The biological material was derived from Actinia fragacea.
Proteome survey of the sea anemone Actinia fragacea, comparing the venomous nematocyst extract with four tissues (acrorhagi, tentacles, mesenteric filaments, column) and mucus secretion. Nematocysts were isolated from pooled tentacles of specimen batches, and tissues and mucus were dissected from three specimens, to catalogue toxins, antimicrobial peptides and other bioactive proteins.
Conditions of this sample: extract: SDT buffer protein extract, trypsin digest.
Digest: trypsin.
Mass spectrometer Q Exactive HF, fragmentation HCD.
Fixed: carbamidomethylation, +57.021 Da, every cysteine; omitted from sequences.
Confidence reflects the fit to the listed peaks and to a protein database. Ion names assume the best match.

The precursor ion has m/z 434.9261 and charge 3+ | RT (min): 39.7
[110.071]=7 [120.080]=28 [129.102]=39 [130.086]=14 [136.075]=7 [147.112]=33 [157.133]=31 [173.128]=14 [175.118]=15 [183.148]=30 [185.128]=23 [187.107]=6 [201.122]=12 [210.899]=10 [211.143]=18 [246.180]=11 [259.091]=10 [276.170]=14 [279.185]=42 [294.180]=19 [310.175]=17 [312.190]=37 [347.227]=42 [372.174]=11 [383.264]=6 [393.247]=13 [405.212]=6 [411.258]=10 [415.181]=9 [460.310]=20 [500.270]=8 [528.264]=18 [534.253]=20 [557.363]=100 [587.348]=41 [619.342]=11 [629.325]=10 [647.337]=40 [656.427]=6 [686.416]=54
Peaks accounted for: 147.112 (y1 +K) | 246.180 (y2 +V) | 347.227 (y3 +T) | 460.310 (y4 +I) | 557.363 (y5 +P) | 279.185 (y5++) | 656.427 (y6 +V) | 276.170 (b2 +FK) | 405.212 (b3 +E) | 534.253 (b4 +E) | 647.337 (b5 +I) | 129.102 (y1-H2O) | 130.086 (y1-NH3) | 629.325 (b5-H2O) | 619.342 (a5) | 173.128 (TV-CO internal) | 183.148 (PI-CO internal) | 201.122 (TV internal) | 211.143 (PI internal) | 259.091 (EE internal) | 294.180 (PIT-H2O internal) | 312.190 (PIT internal) | 372.174 (EEI internal) | 411.258 (VPIT internal) | 500.270 (KEEI internal) | 120.080 (imm F)
Top hit: FKEEIVPITVK
Confidence in the match: 99%
Explained intensity: 70%
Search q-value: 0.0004
Protein match: 3-ketoacyl-CoA thiolase, mitochondrial-like (LOC116307168, A0A6P8J7X2)
Protein positions: 199-209
Neutral mass: 1301.756 Da